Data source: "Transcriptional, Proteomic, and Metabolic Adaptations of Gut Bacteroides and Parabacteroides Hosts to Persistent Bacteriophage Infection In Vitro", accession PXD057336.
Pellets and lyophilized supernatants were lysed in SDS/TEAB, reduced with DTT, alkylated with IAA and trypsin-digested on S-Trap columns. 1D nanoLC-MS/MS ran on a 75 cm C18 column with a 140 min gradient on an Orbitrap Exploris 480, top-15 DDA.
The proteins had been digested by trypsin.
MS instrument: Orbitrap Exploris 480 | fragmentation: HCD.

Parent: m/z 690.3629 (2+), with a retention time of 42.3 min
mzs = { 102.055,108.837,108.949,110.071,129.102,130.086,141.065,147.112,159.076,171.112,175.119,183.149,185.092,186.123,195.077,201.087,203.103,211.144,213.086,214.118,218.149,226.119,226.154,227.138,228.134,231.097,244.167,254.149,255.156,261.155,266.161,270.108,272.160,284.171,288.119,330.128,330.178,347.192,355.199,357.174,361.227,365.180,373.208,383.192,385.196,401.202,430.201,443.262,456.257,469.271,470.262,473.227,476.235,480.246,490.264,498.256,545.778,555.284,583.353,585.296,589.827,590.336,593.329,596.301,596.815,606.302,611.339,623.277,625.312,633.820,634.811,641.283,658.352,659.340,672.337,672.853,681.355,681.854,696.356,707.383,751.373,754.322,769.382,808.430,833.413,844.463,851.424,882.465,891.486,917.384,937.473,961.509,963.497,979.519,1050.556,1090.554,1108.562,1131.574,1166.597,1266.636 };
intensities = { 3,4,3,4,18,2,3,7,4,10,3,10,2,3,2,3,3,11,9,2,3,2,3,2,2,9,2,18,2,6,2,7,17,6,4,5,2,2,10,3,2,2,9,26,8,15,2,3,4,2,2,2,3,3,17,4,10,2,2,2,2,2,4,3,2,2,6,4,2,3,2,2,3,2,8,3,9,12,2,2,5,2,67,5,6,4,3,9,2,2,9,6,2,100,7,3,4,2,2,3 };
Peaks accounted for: imm(E) 102.055 | imm(H) 110.071 | y(1)-H2O 129.102 | y(1)-NH3 130.086 | int(GT-H2O) 141.065 | y(1) 147.112 | int(GT) 159.076 | b(2) 171.112 | int(PL-CO) 183.149 | int(PS) 185.092 | int(TE-CO) 203.103 | int(PL) 211.144 | int(TE-H2O) 213.086 | int(TE) 231.097 | a(3) 244.167 | b(3)-H2O 254.149 | y(2)-H2O 266.161 | int(GTE-H2O) 270.108 | b(3) 272.160 | y(2) 284.171 | int(GTE) 288.119 | a(4) 373.208 | b(4)-H2O 383.192 | y(7)++ 385.196 | b(4) 401.202 | y(4) 456.257 | a(5) 470.262 | b(5)-H2O 480.246 | y(9)++ 490.264 | b(5) 498.256 | y(10)-H2O++ 545.778 | y(5) 585.296 | b(6)-H2O 593.329 | y(11)-H2O++ 596.301 | b(6) 611.339 | int(PSETAH) 623.277 | y(12)-NH3++ 625.312 | y(12)++ 633.820 | y(6) 672.337 | parent-H2O++ 681.355 | parent-NH3++ 681.854 | y(7)-H2O 751.373 | y(7) 769.382 | y(8) 882.465 | y(9)-H2O 961.509 | y(9) 979.519 | y(10)-H2O 1090.554 | y(10) 1108.562 | y(12) 1266.636
Match: LGTEPLPSETAHK
Posterior probability: 0.99
Other contenders: n/a
Mods: none
Elemental formula: C60H98N16O21
Theoretical neutral mass: 1378.7092 Da
Precursor error: +1.5 ppm
Bonds covered: 11 of 12
Measured neutral mass: 1378.711 Da
Order taken from the database: T10-A11